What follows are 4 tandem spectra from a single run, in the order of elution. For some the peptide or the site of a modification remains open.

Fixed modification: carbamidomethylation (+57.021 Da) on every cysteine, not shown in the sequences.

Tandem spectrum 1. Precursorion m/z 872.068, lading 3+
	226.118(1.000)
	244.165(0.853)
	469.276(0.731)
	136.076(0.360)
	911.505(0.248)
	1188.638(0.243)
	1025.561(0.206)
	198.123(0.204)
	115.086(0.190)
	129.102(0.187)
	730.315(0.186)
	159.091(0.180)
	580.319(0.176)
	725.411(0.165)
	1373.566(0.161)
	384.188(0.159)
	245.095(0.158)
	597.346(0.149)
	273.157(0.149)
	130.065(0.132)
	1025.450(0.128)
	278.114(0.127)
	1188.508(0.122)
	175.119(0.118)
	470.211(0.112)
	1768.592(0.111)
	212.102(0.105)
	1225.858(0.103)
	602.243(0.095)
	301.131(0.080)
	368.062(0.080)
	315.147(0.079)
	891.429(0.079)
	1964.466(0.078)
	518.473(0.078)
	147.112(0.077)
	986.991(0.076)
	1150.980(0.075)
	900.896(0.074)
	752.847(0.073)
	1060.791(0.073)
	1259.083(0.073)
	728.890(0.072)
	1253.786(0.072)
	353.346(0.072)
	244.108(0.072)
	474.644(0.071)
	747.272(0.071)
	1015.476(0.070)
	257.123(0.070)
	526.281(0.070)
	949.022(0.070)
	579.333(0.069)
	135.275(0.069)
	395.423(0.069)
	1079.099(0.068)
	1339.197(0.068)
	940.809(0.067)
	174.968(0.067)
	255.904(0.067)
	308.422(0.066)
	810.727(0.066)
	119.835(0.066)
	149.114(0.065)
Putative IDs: {"ASPQPM[Oxidation]GGGWQQGGAYNWQQPQPK": 0.60}
Peaks accounted for:
129.102: y1-H2O
136.076: immonium Y
147.112: y1
159.091: immonium W
244.165: y2
301.131: internal GGW
384.188: b4
469.276: y4

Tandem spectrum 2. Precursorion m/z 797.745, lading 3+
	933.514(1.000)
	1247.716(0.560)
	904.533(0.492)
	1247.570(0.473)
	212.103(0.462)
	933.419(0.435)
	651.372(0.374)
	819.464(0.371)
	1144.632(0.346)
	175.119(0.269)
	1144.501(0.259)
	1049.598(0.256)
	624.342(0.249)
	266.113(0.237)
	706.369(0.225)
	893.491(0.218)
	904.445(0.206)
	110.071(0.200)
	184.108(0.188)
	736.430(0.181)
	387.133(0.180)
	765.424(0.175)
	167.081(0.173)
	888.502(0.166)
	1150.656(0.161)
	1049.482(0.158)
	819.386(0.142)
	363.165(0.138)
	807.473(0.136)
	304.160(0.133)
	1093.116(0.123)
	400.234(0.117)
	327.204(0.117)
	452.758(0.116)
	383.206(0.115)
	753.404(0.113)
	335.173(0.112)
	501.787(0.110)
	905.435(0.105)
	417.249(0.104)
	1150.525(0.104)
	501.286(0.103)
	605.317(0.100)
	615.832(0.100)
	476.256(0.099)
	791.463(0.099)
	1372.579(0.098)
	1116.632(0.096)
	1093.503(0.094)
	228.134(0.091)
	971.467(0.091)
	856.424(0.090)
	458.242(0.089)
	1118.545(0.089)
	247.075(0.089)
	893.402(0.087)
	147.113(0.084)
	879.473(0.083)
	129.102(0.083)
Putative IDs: {"[Acetyl]-STARFTLNPNPTGVQNPHIER": 0.90}
Theoretical neutral mass: 2390.2091 Da | Share of listed intensity explained: 16% | Source protein: Dual specificity mitogen-activated protein kinase kinase 4 (MAP2K4, P45985) | Protein's organism: Homo sapiens | Order not shown by the fragments: S1-R4, L7-N10, P11-Q15, P17-H18
Peaks accounted for:
110.071: immonium H
175.119: y1
304.160: y2
383.206: y6 2+
417.249: y3
458.242: b4
605.317: b5
624.342: y11 2+
651.372: y5
706.369: b6

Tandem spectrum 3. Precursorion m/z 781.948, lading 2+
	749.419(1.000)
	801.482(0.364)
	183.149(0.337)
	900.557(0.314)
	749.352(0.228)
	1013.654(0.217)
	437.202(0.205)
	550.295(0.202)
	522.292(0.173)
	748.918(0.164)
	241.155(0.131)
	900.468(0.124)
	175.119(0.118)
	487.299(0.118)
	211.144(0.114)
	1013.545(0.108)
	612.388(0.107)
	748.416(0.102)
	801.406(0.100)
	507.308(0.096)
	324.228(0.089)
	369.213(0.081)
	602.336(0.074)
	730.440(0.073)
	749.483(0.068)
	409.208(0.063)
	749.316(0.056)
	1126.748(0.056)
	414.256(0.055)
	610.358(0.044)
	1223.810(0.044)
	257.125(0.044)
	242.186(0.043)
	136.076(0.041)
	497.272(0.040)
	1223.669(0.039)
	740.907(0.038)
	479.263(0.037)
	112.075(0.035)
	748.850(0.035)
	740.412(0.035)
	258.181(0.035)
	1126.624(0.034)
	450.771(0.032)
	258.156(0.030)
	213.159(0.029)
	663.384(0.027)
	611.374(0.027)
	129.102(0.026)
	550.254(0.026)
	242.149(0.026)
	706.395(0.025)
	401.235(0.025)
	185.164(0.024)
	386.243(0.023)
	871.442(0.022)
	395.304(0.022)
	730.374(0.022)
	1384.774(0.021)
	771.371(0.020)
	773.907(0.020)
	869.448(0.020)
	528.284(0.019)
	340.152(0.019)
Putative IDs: {"[Gln->pyro-Glu]-QDLPILVAKDNVVR": 0.99}
Theoretical neutral mass: 1561.8828 Da | Share of listed intensity explained: 21% | Source protein: Neurocan core protein (NCAN, O14594) | Protein's organism: Homo sapiens | Order not shown by the fragments: Q1-L3, A8-K9, N11-V13
Peaks accounted for:
175.119: y1
340.152: b3
401.235: y7 2+
409.208: a4
437.202: b4
450.771: y8 2+
487.299: y4
507.308: y9 2+
522.292: a5
550.295: b5
602.336: y5
612.388: y11 2+
663.384: b6

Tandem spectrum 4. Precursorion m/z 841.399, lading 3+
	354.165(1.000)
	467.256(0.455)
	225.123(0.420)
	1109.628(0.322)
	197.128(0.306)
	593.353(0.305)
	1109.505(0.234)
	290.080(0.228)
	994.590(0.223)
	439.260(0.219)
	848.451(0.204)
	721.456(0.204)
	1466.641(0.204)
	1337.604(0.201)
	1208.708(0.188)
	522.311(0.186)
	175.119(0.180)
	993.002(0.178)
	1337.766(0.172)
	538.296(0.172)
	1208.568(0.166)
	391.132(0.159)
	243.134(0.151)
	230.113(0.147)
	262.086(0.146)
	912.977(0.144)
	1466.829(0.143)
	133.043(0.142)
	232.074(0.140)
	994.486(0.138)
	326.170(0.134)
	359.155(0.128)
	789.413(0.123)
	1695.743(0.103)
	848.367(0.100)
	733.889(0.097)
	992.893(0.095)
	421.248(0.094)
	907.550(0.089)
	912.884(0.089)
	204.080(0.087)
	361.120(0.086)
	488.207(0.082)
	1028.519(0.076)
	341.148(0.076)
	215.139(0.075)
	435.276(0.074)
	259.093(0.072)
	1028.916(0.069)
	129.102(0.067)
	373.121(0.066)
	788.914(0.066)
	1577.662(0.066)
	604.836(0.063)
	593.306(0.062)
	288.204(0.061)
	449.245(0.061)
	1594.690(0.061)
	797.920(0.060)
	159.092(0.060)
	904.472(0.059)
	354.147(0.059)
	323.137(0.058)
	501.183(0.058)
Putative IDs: {"[Gln->pyro-Glu]-QLELACETQEEVDSWKASFLR": 0.90}
Theoretical neutral mass: 2521.1795 Da | Share of listed intensity explained: 50% | Source protein: Dynamin-1 (DNM1, Q05193) | Protein's organism: Homo sapiens | Order not shown by the fragments: Q1-L2, C6-T8, V12-W15
Peaks accounted for:
159.092: immonium W
175.119: y1
197.128: a2
225.123: b2
288.204: y2
326.170: a3
354.165: b3
361.120: internal ACE
373.121: internal CET-H2O
391.132: internal CET
435.276: y3
439.260: a4
449.245: b4-H2O
467.256: b4
488.207: internal ETQE
522.311: y4
538.296: b5
593.353: y5
604.836: y10 2+
721.456: y6
733.889: y12 2+
788.914: y13-H2O 2+
789.413: y13-H2O 2+ isotope
797.920: y13 2+
1109.505: b19-NH3 2+

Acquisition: Sampled organism(s): Homo sapiens. The sample: clinical group: histologically normal; time: adult; material: frontal cortex; extract: basic reversed-phase peptide fractionation; method: basic reversed-phase fractionation, LTQ Orbitrap Elite; fraction: 15. Digested with trypsin. The peptide ions were fragmented by HCD.